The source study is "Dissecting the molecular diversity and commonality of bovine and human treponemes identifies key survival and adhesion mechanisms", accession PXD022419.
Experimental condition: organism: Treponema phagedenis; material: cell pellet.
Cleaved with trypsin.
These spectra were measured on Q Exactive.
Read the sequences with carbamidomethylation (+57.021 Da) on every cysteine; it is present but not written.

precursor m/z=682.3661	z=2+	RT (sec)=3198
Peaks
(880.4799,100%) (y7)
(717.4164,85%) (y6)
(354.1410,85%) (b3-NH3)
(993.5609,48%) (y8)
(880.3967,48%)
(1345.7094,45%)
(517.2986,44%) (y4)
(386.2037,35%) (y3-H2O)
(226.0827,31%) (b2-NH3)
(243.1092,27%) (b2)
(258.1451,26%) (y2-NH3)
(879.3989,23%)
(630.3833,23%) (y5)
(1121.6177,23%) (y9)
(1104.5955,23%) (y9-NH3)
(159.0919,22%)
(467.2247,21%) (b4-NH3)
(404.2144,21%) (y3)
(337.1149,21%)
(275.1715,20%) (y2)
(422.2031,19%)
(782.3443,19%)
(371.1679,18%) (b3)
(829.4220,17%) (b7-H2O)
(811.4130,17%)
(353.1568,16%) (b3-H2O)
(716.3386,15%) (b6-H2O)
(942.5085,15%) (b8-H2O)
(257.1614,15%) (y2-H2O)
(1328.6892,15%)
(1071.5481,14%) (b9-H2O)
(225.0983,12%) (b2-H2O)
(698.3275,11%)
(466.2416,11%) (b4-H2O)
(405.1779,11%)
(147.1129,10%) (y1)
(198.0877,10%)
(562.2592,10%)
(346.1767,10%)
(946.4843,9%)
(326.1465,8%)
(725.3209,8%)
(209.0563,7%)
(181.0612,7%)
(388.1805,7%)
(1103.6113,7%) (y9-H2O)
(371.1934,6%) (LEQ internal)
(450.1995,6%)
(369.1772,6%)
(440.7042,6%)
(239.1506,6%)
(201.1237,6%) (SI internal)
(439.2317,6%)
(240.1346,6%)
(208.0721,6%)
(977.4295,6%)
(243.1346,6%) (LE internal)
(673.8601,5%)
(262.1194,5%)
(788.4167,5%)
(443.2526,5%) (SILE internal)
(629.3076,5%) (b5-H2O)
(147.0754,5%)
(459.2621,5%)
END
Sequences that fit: {"QNQLYSILEQK": "99%"}
Formula: C60H98N16O20
Calculated mass: 1362.7143 Da
Precursor mass error: +2.4 ppm
Matched intensity: 66%
Cleavages seen: 9 of 10
Observed mass: 1362.718 Da
Order not fixed by the main ion series: Q1-N2